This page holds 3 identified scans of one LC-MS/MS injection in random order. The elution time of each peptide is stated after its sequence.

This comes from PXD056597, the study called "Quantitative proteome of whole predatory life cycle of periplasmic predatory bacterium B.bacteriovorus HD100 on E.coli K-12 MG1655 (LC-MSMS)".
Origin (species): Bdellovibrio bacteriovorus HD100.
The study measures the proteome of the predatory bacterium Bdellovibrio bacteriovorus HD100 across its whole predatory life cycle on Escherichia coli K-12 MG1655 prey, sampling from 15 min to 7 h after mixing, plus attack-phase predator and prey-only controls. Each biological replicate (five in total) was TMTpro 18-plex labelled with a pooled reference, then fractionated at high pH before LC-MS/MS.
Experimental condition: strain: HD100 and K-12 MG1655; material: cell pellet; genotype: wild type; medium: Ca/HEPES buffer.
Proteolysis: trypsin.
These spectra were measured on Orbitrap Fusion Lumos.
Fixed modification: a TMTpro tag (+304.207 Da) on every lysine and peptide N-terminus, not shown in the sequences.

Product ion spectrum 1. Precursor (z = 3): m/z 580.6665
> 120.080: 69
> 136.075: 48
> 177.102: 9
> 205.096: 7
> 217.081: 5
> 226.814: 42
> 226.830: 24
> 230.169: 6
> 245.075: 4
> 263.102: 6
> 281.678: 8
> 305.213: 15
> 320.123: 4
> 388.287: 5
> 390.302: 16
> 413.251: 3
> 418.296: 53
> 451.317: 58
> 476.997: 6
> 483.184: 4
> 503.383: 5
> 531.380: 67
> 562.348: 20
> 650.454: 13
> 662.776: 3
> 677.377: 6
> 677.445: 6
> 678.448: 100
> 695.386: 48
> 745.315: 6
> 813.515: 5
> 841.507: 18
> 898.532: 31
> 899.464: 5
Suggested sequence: ILFYGFDEK
Posterior probability: 0.99
What each peak is:
120.080: immonium F
136.075: immonium Y
177.102: internal GF-CO
205.096: internal GF
217.081: internal DE-CO
245.075: internal DE
263.102: internal FD
281.678: y2-H2O(2+)
305.213: intact tag
320.123: internal GFD
390.302: a1
418.296: b1
451.317: y1
483.184: internal YGFD
503.383: a2
531.380: b2
562.348: y2-H2O
650.454: a3
677.377: y3-H2O
678.448: b3
695.386: y3
813.515: a4
841.507: b4
898.532: b5
RT (min): 87.4

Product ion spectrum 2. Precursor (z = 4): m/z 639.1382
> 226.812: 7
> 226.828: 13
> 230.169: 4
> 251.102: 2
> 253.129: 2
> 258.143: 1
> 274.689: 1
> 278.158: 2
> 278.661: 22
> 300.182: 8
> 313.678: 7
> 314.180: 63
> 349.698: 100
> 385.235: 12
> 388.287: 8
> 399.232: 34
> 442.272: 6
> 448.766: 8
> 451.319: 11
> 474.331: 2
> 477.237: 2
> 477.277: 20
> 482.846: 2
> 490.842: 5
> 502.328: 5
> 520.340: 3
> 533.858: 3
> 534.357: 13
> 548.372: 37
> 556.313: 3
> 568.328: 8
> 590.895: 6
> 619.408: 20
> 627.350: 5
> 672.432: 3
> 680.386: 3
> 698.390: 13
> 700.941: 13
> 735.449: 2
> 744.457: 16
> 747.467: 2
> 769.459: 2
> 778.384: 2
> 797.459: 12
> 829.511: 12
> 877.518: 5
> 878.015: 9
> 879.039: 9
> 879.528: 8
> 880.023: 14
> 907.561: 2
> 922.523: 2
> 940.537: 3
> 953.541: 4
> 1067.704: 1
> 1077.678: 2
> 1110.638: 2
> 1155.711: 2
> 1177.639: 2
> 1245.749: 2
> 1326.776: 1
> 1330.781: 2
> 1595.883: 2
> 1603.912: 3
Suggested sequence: HNAAVVGLSYGISKPK
Posterior probability: 0.99
What each peak is:
251.102: internal SY
258.143: internal GLS
274.689: y2(2+)
278.661: b2(2+)
314.180: b3(2+)
349.698: b4(2+)
399.232: b5(2+)
442.272: b1
448.766: b6(2+)
451.319: y1
477.277: b7(2+)
490.842: y3(2+)
502.328: internal SK-H2O
520.340: internal SK
534.357: y4(2+)
548.372: y2
556.313: b2
568.328: b9-H2O(2+)
590.895: y5(2+)
619.408: y6(2+)
627.350: b3
698.390: b4
700.941: y7(2+)
735.449: y8-H2O(2+)
744.457: y8(2+)
769.459: a5
797.459: b5
829.511: y10(2+)
879.039: y11(2+)
953.541: b7
1067.704: y4
RT (min): 61.1

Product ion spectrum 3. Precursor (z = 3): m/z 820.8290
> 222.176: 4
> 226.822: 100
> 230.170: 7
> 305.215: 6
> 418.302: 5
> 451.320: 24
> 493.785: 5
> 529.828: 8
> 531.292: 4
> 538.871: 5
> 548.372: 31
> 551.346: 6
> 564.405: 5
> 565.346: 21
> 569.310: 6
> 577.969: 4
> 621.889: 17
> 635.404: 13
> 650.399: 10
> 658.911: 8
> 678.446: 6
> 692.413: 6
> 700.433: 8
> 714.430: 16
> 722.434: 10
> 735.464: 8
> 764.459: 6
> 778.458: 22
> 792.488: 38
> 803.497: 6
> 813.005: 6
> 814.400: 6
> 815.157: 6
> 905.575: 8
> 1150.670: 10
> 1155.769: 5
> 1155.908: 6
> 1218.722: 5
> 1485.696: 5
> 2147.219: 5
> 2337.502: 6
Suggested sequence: KASYAIGQQIGGNLK
Posterior probability: 0.99
What each peak is:
305.215: intact tag
451.320: y1
529.828: b4(2+)
564.405: y2
565.346: b5(2+)
621.889: b6(2+)
650.399: b7(2+)
678.446: y3
714.430: b8(2+)
735.464: y4
778.458: b9(2+)
792.488: y5
815.157: precursor-NH3(3+)
905.575: y6
1218.722: y9
RT (min): 63.7